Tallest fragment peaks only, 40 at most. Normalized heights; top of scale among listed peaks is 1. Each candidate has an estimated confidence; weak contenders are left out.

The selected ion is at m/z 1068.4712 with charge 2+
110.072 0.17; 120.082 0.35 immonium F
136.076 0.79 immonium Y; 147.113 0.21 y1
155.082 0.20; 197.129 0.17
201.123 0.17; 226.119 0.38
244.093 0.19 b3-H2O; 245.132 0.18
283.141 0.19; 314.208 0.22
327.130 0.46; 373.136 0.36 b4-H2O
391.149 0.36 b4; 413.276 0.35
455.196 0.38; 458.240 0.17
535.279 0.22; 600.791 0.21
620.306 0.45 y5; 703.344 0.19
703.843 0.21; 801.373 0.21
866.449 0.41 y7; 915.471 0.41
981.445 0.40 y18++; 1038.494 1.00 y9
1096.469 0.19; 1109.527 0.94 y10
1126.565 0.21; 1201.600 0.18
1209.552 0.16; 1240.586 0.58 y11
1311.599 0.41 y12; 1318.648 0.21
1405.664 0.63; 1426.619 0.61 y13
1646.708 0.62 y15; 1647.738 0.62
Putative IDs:
#1 SSSEVGYDAMAGDFVNMVEK (confidence 99%)
Modified residues: none | Elemental formula: C90H138N22O34S2 | Theoretical neutral mass: 2134.9187 Da | Precursor mass error: +4.3 ppm | Intensity explained: 53% | Bonds covered: 11 of 19

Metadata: Organism of origin: Homo sapiens. How were the ions fragmented? By HCD.